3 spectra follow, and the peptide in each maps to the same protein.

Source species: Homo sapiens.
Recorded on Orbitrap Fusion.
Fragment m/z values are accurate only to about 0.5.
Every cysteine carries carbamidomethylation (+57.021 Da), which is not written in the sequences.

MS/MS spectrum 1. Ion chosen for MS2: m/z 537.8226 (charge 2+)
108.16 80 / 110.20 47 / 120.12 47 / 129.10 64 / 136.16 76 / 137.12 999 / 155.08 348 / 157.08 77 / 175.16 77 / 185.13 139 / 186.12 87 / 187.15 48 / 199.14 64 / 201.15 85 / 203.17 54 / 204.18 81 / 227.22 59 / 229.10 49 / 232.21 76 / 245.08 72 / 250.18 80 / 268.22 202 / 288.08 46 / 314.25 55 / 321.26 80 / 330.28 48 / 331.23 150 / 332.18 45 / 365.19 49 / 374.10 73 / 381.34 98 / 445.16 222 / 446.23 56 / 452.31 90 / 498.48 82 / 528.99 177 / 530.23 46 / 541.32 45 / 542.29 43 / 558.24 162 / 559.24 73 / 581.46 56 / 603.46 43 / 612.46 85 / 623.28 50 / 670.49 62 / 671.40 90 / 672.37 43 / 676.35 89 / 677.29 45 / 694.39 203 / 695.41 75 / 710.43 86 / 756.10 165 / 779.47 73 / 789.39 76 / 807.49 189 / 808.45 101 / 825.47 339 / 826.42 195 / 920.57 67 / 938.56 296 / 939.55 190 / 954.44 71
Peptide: K[Label:13C(6)15N(2)]LDEEALLK[Label:13C(6)15N(2)]
Confidence: 0.99
Fragment ions:
137.12	y_1-H2O
155.08	y_1
232.21	b_2-H2O
268.22	y_2
365.19	b_3
381.34	y_3
452.31	y_4
528.99	precursor-H2O^2+
581.46	y_5
623.28	b_5
676.35	b_6-H2O
694.39	b_6
695.41	b_6 M+1
710.43	y_6
779.47	a_7
789.39	b_7-H2O
807.49	b_7
825.47	y_7
826.42	y_7 M+1
938.56	y_8
939.55	y_8 M+1

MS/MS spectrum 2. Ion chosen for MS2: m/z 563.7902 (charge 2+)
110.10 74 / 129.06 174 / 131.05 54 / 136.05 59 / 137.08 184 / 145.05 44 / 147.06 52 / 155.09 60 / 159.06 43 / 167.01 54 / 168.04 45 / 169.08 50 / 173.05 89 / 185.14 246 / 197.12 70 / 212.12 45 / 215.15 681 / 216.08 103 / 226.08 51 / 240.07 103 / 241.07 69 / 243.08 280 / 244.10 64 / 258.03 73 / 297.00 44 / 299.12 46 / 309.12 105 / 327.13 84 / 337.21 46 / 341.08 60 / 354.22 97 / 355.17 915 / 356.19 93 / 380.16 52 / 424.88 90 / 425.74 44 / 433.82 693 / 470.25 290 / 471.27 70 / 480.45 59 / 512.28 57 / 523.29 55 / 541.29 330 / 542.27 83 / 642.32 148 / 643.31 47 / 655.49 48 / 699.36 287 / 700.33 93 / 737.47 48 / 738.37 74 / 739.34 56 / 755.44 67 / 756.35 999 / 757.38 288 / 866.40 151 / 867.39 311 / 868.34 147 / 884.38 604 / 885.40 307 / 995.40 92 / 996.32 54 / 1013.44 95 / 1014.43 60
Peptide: LEQGGTADGLR[Label:13C(6)15N(4)]
Confidence: 0.99
Fragment ions:
167.01	y_1-H2O
185.14	y_1
215.15	a_2
226.08	b_2-NH3
243.08	b_2
337.21	y_3-H2O
354.22	b_3-NH3
355.17	y_3
356.19	y_3 M+1
433.82	y_9-H2O^2+
470.25	y_4
471.27	y_4 M+1
523.29	y_5-H2O
541.29	y_5
542.27	y_5 M+1
642.32	y_6
643.31	y_6 M+1
699.36	y_7
700.33	y_7 M+1
738.37	y_8-H2O
756.35	y_8
757.38	y_8 M+1
866.40	y_9-H2O
867.39	y_9-NH3
868.34	y_9-NH3 M+1
884.38	y_9
885.40	y_9 M+1
995.40	y_10-H2O
996.32	y_10-H2O M+1
1013.44	y_10
1014.43	y_10 M+1

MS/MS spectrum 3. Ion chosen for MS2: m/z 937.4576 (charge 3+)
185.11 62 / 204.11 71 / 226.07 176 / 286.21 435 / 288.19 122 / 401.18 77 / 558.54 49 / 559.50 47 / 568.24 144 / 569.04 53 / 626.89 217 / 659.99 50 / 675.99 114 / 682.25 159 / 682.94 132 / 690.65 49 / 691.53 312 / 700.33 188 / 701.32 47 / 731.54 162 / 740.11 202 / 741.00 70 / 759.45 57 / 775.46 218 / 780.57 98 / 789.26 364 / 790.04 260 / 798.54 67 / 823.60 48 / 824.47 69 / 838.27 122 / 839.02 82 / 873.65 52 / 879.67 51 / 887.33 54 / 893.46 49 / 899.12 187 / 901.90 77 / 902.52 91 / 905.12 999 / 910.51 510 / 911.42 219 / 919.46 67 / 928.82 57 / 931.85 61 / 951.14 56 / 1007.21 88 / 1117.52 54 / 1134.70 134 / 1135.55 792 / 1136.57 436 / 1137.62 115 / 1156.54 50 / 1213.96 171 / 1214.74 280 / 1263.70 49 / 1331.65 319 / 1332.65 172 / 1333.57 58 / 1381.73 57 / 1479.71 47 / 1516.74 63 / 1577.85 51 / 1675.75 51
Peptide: R[Label:13C(6)15N(4)]R[Label:13C(6)15N(4)]VS[Phospho]EVEEEK[Label:13C(6)15N(2)]EPVPQPLPSDDTR[Label:13C(6)15N(4)]
Confidence: 0.99
Fragment ions:
185.11	y_1
286.21	y_2
401.18	y_3
568.24	y_10^2+
626.89	b_10-H3PO4^2+
675.99	b_10^2+
682.25	y_6-H2O
691.53	b_11-H3PO4^2+
700.33	y_6
701.32	y_6 M+1
740.11	b_12-H3PO4^2+
789.26	b_12^2+ or b_13-H3PO4^2+
838.27	b_14-H3PO4^2+ or b_13^2+
893.46	y_8-NH3
901.90	b_15-H3PO4^2+
905.12	precursor-H3PO4^3+
910.51	y_8
911.42	y_8 M+1
1007.21	b_17-H3PO4^2+
1117.52	y_10-H2O
1135.55	y_10
1136.57	y_10 M+1
1156.54	b_20-H3PO4^2+
1213.96	b_21-H3PO4^2+
1331.65	y_12
1381.73	b_11-H3PO4
1479.71	b_11
1577.85	b_13-H3PO4
1675.75	b_13

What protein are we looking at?
U4/U6.U5 tri-snRNP-associated protein 1 (SART1, O43290).

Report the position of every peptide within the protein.
LEQGGTADGLR (351-361), RRVSEVEEEKEPVPQPLPSDDTR (445-467), KLDEEALLK (749-757).

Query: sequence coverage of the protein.
5% (43 of 800 residues).